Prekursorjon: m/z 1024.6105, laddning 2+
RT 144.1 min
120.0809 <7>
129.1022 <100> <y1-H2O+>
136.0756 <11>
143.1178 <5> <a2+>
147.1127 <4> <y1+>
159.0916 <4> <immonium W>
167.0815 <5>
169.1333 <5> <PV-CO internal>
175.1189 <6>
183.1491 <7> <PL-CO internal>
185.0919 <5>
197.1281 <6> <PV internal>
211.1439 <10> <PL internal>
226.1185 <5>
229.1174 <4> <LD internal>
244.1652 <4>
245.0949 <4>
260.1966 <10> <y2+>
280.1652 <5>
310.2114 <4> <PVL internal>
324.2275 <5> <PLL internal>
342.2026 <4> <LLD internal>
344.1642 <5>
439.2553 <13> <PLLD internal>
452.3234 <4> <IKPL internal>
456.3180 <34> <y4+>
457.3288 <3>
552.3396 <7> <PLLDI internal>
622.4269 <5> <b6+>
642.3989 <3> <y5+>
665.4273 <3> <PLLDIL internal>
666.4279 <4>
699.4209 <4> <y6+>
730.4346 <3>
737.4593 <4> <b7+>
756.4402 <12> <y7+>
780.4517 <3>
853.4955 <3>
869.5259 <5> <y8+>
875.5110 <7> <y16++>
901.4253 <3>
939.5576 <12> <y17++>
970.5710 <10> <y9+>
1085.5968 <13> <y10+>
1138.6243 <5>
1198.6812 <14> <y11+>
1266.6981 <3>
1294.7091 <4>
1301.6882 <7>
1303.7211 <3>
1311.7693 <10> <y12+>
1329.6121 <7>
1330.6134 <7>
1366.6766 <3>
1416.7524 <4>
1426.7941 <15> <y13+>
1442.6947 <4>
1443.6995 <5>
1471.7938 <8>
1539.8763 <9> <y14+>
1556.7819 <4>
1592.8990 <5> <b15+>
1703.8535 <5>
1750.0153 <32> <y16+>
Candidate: GIKPLLDILDTLGGWPVLK
Est. probability: 99%
Not ruled out: none
Error: -0.8 ppm
Intensity explained: 73%
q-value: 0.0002
Precursor neutral mass: 2047.206 Da
Order not fixed by the main ion series: G1-I2, P4-L5, P16-V17

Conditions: This sample is of Aedes aegypti aegypti origin. Sample conditions: material: eggshell from mature ovarian follicles; extract: 6 M guanidine hydrochloride extraction, gel band; time: 4 days after blood meal. The peptides come from proteins digested with trypsin. Tandem mass spectra were obtained on Q Exactive Plus.